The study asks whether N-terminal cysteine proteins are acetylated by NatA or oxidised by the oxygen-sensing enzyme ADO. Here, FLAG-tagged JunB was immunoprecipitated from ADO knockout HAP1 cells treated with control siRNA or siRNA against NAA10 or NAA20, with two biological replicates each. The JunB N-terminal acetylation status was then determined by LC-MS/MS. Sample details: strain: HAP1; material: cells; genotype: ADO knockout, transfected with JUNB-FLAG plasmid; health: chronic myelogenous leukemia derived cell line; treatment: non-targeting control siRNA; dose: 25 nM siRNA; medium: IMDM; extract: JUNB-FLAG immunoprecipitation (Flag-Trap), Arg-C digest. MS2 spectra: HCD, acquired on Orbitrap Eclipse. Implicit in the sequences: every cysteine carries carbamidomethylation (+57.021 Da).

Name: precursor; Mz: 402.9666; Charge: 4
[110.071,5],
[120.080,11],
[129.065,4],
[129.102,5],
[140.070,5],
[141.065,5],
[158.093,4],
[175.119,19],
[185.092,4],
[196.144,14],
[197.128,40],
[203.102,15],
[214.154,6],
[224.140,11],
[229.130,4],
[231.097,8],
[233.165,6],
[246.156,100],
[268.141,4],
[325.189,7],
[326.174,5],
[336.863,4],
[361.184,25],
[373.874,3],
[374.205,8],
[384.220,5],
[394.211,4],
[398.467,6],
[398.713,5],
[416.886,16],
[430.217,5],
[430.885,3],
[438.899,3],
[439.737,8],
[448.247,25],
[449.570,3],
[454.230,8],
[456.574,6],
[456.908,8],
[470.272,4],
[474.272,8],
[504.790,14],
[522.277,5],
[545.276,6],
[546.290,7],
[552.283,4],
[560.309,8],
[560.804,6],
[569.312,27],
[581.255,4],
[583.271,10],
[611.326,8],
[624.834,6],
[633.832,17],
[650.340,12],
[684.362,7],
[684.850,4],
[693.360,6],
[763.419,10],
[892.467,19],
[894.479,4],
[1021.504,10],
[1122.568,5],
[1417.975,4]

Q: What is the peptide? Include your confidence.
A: QLTEEIQRHLDAR
Reliability: confident

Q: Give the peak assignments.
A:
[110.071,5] imm(H),
[120.080,11] ?,
[129.065,4] ?,
[129.102,5] ?,
[140.070,5] ?,
[141.065,5] ?,
[158.093,4] y1-17,
[175.119,19] y1,
[185.092,4] ?,
[196.144,14] ?,
[197.128,40] ?,
[203.102,15] TE-28 internal,
[214.154,6] a2,
[224.140,11] b2-18,
[229.130,4] y2-17,
[231.097,8] TE internal,
[233.165,6] ?,
[246.156,100] y2,
[268.141,4] ?,
[325.189,7] b3-18,
[326.174,5] b3-17,
[336.863,4] y8^3+,
[361.184,25] y3,
[373.874,3] ?,
[374.205,8] ?,
[384.220,5] y6^2+,
[394.211,4] ?,
[398.467,6] prec-18^4+,
[398.713,5] prec-17^4+,
[416.886,16] ?,
[430.217,5] ?,
[430.885,3] ?,
[438.899,3] ?,
[439.737,8] y7-17^2+,
[448.247,25] y7^2+,
[449.570,3] ?,
[454.230,8] b4-18,
[456.574,6] y11^3+,
[456.908,8] y11^3+ isotope,
[470.272,4] ?,
[474.272,8] y4,
[504.790,14] y8^2+,
[522.277,5] RHLD internal,
[545.276,6] ?,
[546.290,7] ?,
[552.283,4] ?,
[560.309,8] y9-18^2+,
[560.804,6] y9-17^2+,
[569.312,27] y9^2+,
[581.255,4] ?,
[583.271,10] b5-18,
[611.326,8] y5,
[624.834,6] b10^2+,
[633.832,17] y10^2+,
[650.340,12] ?,
[684.362,7] y11^2+,
[684.850,4] ?,
[693.360,6] ?,
[763.419,10] ?,
[892.467,19] ?,
[894.479,4] ?,
[1021.504,10] ?,
[1122.568,5] ?,
[1417.975,4] ?

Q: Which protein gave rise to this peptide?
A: Legumain (LGMN, Q99538), residues 330 to 342.

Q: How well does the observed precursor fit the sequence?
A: Expected m/z 402.9668; deviation -0.4 ppm.

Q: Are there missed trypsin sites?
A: 1 found, after R8.